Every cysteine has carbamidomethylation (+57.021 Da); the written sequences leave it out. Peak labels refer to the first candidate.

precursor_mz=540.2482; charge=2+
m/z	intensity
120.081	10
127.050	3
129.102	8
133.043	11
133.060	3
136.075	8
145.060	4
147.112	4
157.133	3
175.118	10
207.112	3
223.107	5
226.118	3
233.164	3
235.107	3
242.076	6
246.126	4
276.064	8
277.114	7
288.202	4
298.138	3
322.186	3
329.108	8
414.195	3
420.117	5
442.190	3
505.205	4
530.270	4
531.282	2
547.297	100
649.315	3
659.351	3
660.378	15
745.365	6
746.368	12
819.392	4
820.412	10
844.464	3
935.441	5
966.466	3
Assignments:
* 175.118 = y1
* 322.186 = y2
* 547.297 = y4
* 660.378 = y5
* 820.412 = y6
* 935.441 = y7
* 145.060 = b2
* 420.117 = b4
* 530.270 = y4-17
* 127.050 = b2-18
* 242.076 = b3-18
* 226.118 = PQ internal
* 276.064 = DC internal
* 120.081 = immonium F
* 133.043 = immonium C(cam)
Suggested sequence: GSDCIPQFR [99%]
Mods: only the fixed ones | Calculated monoisotopic mass: 1078.4866 Da | Matched intensity: 64% | Backbone bonds with an ion: 6 of 8 | Observed mass: 1078.482 Da | Order taken from the database: G1-S2, P6-Q7

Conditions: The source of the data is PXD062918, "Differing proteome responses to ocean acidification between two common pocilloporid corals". The sample was prepared from Stylophora pistillata. The study asks how two pocilloporid corals, Stylophora pistillata and Pocillopora damicornis, adjust their proteomes to ocean acidification. Colonies were kept for about two months in seawater at control (~480 ppm), moderate (~940 ppm) or high (~2800 ppm) pCO2, and whole-body tissue was analysed by label-free quantitative proteomics with three or more replicates per species and treatment. The sample: material: whole body tissue; treatment: seawater pCO2 ~940 ppm; time: 62 days; medium: seawater at 28 C; method: Q Exactive HF, label-free. Digestion: trypsin. The spectra were recorded with HCD fragmentation.